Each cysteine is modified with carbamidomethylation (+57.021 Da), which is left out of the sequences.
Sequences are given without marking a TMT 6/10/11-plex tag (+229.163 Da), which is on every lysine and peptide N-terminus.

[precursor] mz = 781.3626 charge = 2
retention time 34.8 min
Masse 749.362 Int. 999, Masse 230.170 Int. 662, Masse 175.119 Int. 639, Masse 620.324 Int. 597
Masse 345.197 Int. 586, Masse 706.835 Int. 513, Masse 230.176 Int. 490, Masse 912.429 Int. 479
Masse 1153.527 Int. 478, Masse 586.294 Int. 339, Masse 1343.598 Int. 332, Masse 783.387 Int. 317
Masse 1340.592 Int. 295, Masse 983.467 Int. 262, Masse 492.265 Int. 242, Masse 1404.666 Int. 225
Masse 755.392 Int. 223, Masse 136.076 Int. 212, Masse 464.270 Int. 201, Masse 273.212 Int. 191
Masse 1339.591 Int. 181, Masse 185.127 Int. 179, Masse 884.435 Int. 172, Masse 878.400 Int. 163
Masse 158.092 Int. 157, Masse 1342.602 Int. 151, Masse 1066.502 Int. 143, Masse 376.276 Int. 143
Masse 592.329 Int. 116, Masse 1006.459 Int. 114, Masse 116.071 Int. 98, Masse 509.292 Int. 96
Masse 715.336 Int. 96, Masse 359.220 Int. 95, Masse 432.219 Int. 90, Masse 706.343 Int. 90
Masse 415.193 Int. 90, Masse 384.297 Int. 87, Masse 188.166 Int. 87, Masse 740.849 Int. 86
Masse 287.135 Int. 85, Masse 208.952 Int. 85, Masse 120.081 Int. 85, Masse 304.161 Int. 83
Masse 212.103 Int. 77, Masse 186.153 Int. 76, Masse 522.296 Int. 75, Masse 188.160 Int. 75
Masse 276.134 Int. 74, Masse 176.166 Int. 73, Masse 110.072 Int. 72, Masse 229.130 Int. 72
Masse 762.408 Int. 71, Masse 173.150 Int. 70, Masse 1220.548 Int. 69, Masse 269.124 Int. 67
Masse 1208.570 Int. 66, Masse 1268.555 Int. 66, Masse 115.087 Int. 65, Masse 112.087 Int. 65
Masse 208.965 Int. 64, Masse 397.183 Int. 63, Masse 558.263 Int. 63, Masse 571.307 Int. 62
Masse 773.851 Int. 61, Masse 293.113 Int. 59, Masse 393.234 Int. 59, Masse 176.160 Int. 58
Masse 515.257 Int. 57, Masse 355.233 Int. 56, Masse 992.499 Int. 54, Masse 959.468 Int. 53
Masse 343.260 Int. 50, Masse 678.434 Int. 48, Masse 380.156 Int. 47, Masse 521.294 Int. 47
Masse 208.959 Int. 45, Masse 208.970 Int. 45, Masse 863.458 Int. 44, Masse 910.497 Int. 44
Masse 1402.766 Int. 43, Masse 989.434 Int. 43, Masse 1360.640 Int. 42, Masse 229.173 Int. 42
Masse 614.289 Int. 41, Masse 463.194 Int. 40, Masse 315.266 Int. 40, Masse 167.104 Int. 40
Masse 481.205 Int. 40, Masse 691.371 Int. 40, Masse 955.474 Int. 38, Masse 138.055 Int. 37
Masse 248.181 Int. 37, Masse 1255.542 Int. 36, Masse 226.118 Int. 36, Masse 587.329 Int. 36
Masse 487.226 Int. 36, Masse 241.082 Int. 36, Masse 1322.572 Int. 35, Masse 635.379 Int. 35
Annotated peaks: y(1)+ +R (175.119), y(2)+ +E (304.161), y(3)+ +Q (432.219), b(1)+ +D (345.197), b(2)+ +F (492.265), b(3)+ +Q (620.324), b(4)+ +Y (783.387), b(5)+ +E (912.429), b(6)+ +A (983.467), y(1)-NH3+ (158.092), y(2)-NH3+ (287.135), y(3)-NH3+ (415.193), y(4)-CH4SO+ (515.257), y(5)-CH4SO+ (586.294), y(6)-CH4SO+ (715.336), y(7)-CH4SO+ (878.400), y(7)-NH3++ (463.194), y(8)-CH4SO+ (1006.459), y(9)-CH4SO+ (1153.527), b(7)-CH4SO+ (1066.502), a(2)+ (464.270), a(3)+ (592.329), a(4)+ (755.392), a(5)+ (884.435), a(6)+ (955.474), precursor-CH4SO++ (749.362), immonium R-NH3 (112.087), immonium F (120.081), immonium Y (136.076), cleaved tag (230.170)
Sequences that fit:
1) DFQYEAM[Oxidation]QER (0.99)
Elemental formula: C64[13C]4H101N16[15N]O23S
Error: +1.6 ppm
Backbone bonds with an ion: 9 of 9
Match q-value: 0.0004
Protein: Tuftelin-interacting protein 11 (TFIP11, Q9UBB9)
Organism: Homo sapiens
Neutral mass: 1560.711 Da

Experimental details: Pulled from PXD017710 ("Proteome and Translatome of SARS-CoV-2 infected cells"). The analysed material came from Homo sapiens. Conditions of this sample: run type: fraction series; material: cells; fraction: 2. The digest was prepared with trypsin. MS instrument: Q Exactive HF | fragmentation: HCD.